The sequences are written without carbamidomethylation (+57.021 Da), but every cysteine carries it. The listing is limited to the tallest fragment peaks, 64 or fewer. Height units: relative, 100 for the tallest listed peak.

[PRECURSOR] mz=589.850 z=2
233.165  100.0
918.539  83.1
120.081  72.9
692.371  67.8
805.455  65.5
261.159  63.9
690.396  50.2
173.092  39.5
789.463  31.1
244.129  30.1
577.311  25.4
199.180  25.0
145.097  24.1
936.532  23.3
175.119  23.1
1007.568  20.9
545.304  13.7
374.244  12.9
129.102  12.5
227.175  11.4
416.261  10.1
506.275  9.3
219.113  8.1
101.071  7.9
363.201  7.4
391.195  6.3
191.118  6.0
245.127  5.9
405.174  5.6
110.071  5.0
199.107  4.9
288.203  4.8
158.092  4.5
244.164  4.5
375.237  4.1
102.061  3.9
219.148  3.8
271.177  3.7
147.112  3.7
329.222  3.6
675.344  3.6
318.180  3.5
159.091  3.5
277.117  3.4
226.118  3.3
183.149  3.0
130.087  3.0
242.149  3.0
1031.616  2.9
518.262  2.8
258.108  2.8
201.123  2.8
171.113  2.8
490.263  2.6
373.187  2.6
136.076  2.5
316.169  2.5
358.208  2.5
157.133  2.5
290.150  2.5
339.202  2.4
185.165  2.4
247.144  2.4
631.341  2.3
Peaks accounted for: y1 = 175.12, y2 = 288.20, y3 = 416.26, y4 = 545.30, y5 = 692.37, y6 = 805.46, y7 = 918.54, y8 = 1031.62, b2 = 261.16, b3 = 374.24, y1-NH3 = 158.09, y2-NH3 = 271.18, y5-NH3 = 675.34, a2 = 233.17, II-CO internal = 199.18, II internal = 227.18, QI internal = 242.15, EQ internal = 258.11, FE internal = 277.12, FEQ internal = 405.17, IFEQ internal = 518.26, imm Q = 101.07, imm F = 120.08
Sequence: FIIIFEQIR - very high
Mods: none
Calculated mass: 1177.6859 Da
Bond coverage: 8 of 8
Neutral mass: 1177.685 Da
Further peaks fit a co-eluting peptide: TAAFVLAMLSR (2+, m/z 590.33): b2 = 173.09, b3 = 244.13, y3 = 375.24, b4 = 391.20, b5 = 490.26, y4 = 506.28, y5 = 577.31, y6 = 690.40, y7 = 789.46, y8 = 936.53, y9 = 1007.57

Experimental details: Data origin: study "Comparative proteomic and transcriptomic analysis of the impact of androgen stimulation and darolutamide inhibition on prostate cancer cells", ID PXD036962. Taxon: Homo sapiens. Recorded for this sample: strain: VCaP; material: prostate cancer cell line. Protease for the digest: trypsin. Fragmentation was carried out by HCD, with Q Exactive Plus as the instrument.